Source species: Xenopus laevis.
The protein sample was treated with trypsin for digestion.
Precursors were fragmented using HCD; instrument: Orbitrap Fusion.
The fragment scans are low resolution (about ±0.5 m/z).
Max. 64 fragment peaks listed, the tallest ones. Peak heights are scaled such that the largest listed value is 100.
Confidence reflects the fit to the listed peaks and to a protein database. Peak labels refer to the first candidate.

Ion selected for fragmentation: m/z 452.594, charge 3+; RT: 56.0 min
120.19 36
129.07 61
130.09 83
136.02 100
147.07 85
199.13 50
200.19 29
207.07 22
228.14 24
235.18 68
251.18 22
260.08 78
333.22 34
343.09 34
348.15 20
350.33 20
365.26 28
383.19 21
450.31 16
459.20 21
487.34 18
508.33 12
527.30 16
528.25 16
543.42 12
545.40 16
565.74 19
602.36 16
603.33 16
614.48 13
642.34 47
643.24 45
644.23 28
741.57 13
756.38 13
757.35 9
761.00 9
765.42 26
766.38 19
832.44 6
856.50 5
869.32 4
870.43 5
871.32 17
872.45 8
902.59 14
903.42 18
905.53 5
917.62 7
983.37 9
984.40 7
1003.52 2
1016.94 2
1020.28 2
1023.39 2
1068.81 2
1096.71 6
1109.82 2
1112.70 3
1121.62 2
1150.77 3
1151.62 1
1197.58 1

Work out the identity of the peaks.
129.07 (y1-H2O); 136.02 (immonium Y); 147.07 (y1); 199.13 (a2); 260.08 (y2); 383.19 (y7++); 508.33 (y9++); 527.30 (y5-H2O); 528.25 (y5-NH3); 545.40 (y5); 565.74 (y10++); 602.36 (y6); 765.42 (y7); 902.59 (y8); 1096.71 (b10)

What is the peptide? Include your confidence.
LLNLHYGGLDIK - 99%

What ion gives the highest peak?
m/z 136.02 is immonium Y: the immonium ion of tyrosine.